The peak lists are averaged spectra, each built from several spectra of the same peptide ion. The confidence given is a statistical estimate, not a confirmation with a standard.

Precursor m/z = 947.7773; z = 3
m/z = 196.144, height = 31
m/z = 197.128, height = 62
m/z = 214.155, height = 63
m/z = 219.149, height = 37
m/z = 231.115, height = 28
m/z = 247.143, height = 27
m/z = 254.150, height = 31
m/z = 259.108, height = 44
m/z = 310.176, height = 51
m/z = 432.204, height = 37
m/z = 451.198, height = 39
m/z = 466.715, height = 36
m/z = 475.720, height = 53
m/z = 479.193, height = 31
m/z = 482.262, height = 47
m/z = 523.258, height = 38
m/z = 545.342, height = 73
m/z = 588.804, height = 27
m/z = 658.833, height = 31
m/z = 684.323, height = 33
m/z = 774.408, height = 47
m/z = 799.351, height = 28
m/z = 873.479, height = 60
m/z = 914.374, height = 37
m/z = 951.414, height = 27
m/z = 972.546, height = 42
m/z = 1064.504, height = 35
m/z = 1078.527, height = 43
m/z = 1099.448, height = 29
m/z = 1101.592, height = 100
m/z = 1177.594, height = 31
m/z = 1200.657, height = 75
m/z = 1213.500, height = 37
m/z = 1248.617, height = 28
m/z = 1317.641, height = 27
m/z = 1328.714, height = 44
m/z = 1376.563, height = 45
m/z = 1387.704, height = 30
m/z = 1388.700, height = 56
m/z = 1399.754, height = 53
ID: QIESNTAHSILASLYNNADDSDATYK, 90%
Formula: C120H185N33O47; Explained intensity: 36%; Residues the ladder does not order: Q1-L14, N17-A18, S21-D22, A23-T24, Y25-K26
Assigned peaks: {"a2": 214.16, "b9-H2O²⁺": 475.72, "y2": 310.18, "y4": 482.26, "y12": 1376.56, "y8": 914.37, "b8-H2O²⁺": 432.20, "y11": 1213.50, "b10-NH3": 1064.50, "y6": 684.32, "b11-NH3": 1177.59, "y10": 1099.45, "b12-NH3": 1248.62, "y7": 799.35, "b9-NH3": 951.41, "b11-H2O²⁺": 588.80}

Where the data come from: Taxonomy: Escherichia coli. MS/MS fragmentation: HCD.